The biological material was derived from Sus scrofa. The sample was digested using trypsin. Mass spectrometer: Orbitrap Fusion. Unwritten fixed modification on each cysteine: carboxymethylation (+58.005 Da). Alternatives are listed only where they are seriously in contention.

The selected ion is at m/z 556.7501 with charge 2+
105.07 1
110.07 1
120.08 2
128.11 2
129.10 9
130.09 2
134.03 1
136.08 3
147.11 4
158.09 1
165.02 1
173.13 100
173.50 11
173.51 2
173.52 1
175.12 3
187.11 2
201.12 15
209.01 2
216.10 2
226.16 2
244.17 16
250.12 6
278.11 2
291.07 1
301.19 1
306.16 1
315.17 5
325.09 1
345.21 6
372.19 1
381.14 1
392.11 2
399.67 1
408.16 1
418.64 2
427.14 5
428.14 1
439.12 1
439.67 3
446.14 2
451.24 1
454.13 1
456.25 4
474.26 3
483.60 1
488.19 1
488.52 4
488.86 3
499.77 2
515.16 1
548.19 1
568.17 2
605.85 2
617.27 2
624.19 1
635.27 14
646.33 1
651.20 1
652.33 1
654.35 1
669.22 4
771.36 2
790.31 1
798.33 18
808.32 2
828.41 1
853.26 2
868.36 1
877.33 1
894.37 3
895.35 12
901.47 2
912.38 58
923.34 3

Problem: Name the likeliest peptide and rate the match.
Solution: SINYCETPK
Posterior probability: 99%
Runners-up: none

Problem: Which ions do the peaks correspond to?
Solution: 129.10 y1-H2O; 130.09 y1-NH3; 136.08 imm. Y; 147.11 y1; 173.13 a2; 201.12 b2; 226.16 y2-H2O; 244.17 y2; 250.12 int NY-CO; 278.11 int NY; 291.07 int CE; 315.17 b3; 345.21 y3; 392.11 int CET; 399.67 y6 2+; 454.13 int YCE; 474.26 y4; 568.17 int NYCE; 617.27 y5-H2O; 635.27 y5; 798.33 y6; 894.37 y7-H2O; 895.35 y7-NH3; 912.38 y7

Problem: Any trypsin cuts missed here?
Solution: Zero.